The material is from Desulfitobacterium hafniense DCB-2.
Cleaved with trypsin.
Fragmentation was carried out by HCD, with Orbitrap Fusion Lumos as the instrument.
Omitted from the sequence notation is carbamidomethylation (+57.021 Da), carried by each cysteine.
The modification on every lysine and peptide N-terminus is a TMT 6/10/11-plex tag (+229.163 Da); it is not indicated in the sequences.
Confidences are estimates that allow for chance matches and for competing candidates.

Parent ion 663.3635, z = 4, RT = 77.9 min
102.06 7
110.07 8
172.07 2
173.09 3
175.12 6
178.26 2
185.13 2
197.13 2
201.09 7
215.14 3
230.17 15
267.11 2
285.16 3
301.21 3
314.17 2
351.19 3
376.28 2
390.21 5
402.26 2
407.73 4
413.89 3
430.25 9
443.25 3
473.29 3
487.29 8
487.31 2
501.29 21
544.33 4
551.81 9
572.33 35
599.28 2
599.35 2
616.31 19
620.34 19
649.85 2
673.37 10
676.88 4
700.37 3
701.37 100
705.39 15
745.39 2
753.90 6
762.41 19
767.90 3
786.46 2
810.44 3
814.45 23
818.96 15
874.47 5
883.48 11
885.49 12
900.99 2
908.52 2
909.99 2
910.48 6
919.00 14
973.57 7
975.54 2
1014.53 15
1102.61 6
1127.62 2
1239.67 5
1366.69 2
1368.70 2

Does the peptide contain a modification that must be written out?
No reportable modification.

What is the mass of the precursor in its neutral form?
2649.425 Da, where the mass equals 4 times (m/z − 1.00728).

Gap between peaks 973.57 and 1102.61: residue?
The spacing of 129.04 matches glutamate (E), whose residue mass is 129.04.

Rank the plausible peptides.
- AEAAEIAELNGLHEKPETNR: 99%

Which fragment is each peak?
ion	m/z
y1	175.12
y3	390.21
y5	616.31
y6	973.57
y6++	487.29
y7	1102.61
y7++	551.81
y8	1239.67
y8++	620.34
y8+++	413.89
y9++	676.88
y10++	705.39
y11++	762.41
y12++	818.96
y13++	883.48
y14++	919.00
y15++	975.54
b1	301.21
b2	430.25
b3	501.29
b4	572.33
b5	701.37
b6	814.45
b7	885.49
b8	1014.53
b9	1127.62
y5-NH3	599.28
y11-NH3++	753.90
y12-NH3++	810.44
y13-H2O++	874.47
y14-H2O++	909.99
y14-NH3++	910.48
a2	402.26
a3	473.29
a4	544.33
a5	673.37
a6	786.46
internal NG	172.07
internal EA-CO	173.09
internal IA	185.13
internal EA	201.09
internal HE	267.11
internal LNG	285.16
internal AEI	314.17
internal EK	487.31
imm E	102.06
imm H	110.07
intact tag	230.17

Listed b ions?
b1, b2, b3, b4, b5, b6, b7, b8 and b9.

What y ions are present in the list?
y1, y3, y5, y6, y7, y8, y9, y10, y11, y12, y13, y14 and y15.

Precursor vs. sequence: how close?
Error +4.6 ppm vs. calculated m/z 663.3605.